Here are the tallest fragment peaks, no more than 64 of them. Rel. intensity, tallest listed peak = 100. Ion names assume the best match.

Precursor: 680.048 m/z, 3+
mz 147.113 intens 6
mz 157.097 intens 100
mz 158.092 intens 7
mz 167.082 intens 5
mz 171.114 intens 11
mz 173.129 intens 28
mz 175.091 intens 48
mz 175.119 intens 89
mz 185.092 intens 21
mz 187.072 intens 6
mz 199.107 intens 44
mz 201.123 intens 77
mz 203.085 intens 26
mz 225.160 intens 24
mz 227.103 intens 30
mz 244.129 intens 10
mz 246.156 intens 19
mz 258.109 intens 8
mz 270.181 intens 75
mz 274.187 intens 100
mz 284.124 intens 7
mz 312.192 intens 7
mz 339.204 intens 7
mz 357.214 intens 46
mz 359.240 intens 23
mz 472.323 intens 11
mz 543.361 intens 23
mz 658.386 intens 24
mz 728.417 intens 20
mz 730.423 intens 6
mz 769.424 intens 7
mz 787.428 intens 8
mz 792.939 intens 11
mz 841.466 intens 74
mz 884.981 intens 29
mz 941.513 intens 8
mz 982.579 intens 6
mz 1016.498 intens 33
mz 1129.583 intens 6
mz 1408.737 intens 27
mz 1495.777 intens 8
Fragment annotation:
b2: 157.097
y1-NH3: 158.092
int SP-H2O: 167.082
int LS-CO: 173.129
y1: 175.119
int SP: 185.092
int EG: 187.072
int PE-CO: 199.107
int LS: 201.123
int PE: 227.103
b3: 270.181
y2: 274.187
int PEG: 284.124
b4-H2O: 339.204
b4: 357.214
y13^2+: 728.417
y14^2+: 792.939
y15^2+: 841.466
y16^2+: 884.981
Peptide call: GVLSPEGSLQALREVVEVR
Certainty: fairly high, 90%
Competing matches: nothing close
Modified residues: none
Formula: C88H152N26O29
Monoisotopic mass: 2037.1219 Da
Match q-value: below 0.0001
Measured neutral mass: 2037.122 Da
Residues the ladder does not order: G1-V2, G7-E17

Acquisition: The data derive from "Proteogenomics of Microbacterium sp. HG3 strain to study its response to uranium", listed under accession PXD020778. The sample originates from Microbacterium sp. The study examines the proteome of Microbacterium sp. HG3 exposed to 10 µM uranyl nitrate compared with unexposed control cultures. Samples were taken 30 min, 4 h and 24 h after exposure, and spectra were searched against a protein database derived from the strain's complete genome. Sample details: strain: HG3. The enzyme used for digestion was trypsin. The spectra were recorded on Q Exactive HF.